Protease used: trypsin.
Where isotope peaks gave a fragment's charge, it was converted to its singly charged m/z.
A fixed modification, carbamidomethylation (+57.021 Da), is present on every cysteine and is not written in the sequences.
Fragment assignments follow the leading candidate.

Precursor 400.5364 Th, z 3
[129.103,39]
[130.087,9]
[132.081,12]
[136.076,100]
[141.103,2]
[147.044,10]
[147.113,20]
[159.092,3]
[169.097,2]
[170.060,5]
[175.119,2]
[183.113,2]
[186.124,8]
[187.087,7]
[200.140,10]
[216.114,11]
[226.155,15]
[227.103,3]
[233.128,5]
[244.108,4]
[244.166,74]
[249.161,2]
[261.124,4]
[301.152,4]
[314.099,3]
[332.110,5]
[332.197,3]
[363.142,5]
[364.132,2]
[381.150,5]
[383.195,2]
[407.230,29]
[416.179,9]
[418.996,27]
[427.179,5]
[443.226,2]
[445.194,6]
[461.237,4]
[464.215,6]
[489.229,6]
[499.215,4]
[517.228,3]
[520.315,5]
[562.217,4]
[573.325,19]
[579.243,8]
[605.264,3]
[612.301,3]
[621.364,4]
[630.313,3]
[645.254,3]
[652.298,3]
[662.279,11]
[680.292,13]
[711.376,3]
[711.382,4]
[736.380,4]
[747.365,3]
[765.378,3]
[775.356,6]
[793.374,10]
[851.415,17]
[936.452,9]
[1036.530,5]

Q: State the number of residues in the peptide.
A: It has 10 residues.

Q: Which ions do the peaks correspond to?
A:
147.113: y1+ +K
244.166: y2+ +P
407.230: y3+ +Y
520.315: y4+ +L
621.364: y5+ +T
736.380: y6+ +D
851.415: y7+ +D
1036.530: y9+ +GK
464.215: b4+
579.243: b5+ +D
680.292: b6+ +T
793.374: b7+ +L
129.103: y1-H2O+
130.087: y1-NH3+
226.155: y2-H2O+
562.217: b5-NH3+
662.279: b6-H2O+
775.356: b7-H2O+
652.298: a6+
765.378: a7+
186.124: GK internal
233.128: YP-CO internal
261.124: YP internal
301.152: GKD internal
314.099: DDT-H2O internal
332.110: DDT internal
416.179: GKDD internal
445.194: DDTL internal
136.076: immonium Y

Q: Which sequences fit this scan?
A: YGKDDTLYPK
Confidence: confident, 99%
Also possible: none found

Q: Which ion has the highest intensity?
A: The m/z 136.076 peak is immonium Y, meaning the immonium ion of tyrosine.

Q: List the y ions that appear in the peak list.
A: y1, y2, y3, y4, y5, y6, y7 and y9.

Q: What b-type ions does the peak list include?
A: b4, b5, b6 and b7.